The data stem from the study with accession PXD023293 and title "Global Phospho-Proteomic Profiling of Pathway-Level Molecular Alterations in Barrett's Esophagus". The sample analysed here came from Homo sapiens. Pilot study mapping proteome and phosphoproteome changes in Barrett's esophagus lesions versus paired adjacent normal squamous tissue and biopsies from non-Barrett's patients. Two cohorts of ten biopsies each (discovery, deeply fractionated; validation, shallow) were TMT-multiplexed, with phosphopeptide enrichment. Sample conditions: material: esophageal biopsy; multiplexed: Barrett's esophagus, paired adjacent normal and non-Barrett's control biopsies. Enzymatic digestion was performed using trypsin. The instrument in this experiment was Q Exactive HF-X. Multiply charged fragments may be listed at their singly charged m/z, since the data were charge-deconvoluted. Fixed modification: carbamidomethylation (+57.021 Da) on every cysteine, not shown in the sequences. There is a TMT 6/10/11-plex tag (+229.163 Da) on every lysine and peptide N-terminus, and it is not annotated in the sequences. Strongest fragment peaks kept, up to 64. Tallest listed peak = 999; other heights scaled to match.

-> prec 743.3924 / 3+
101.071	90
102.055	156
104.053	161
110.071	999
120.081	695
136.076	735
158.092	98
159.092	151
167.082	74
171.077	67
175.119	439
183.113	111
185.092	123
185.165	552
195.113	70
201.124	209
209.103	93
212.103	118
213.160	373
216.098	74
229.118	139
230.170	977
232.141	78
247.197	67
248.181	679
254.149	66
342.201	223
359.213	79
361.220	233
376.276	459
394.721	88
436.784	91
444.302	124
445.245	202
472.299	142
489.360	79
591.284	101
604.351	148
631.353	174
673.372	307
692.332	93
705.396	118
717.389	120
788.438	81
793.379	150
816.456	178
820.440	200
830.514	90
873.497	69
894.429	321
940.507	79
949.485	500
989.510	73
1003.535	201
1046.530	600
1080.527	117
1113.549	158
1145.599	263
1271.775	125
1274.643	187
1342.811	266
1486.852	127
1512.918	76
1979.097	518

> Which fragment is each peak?
imm Q 101.071
imm E 102.055
imm M 104.053
imm F 120.081
imm Y 136.076
y1-17 158.092
y1 175.119
whole tag 230.170
y2 232.141
b1 359.213
a2 444.302
b2 472.299
y6 631.353
b4 673.372
b5 820.440
b6 949.485
y9 1003.535

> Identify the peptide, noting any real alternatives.
1. EISNFEYLMQLNTIAGR: 99%

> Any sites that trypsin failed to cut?
No missed sites.

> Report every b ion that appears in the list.
b1, b2, b4, b5 and b6.